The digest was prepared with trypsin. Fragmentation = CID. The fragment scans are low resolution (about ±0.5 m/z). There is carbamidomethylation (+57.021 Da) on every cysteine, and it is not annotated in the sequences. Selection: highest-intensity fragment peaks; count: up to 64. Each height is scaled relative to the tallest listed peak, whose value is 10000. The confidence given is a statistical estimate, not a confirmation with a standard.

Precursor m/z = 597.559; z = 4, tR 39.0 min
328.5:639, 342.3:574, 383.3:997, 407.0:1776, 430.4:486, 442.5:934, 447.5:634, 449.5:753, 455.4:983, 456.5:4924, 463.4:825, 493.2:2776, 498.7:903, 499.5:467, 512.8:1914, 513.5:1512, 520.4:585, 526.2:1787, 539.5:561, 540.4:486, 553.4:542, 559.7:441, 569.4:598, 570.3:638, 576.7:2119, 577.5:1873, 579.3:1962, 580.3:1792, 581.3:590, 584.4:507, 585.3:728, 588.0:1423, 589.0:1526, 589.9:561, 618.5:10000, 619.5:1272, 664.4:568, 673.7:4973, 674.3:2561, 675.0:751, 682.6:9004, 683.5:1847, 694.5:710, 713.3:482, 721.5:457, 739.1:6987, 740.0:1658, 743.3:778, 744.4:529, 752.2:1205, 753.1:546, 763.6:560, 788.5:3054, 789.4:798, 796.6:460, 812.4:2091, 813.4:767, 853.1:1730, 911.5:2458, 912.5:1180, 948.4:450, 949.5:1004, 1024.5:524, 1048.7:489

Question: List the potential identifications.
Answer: VGRQELEVIQGGQHISFTCTK
P(correct): 0.99
Competing matches: none

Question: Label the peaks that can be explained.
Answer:
743.3,y6+
618.5,y11++
682.6,y12++
455.4,y12+++
739.1,y13++
493.2,y13+++
788.5,y14++
526.2,y14+++
853.1,y15++
570.3,b5+
812.4,b7+
911.5,b8+
456.5,b8++
1024.5,b9+
512.8,b9++
576.7,b10++
813.4,b7+ iso1
912.5,b8+ iso1

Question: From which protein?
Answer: Uncharacterized protein (CHLRE_09g392692v5, A8J073), residues 83 to 103.

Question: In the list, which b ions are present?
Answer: b5, b7, b8, b9 and b10.

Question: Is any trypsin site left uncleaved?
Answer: 1 altogether: after R3.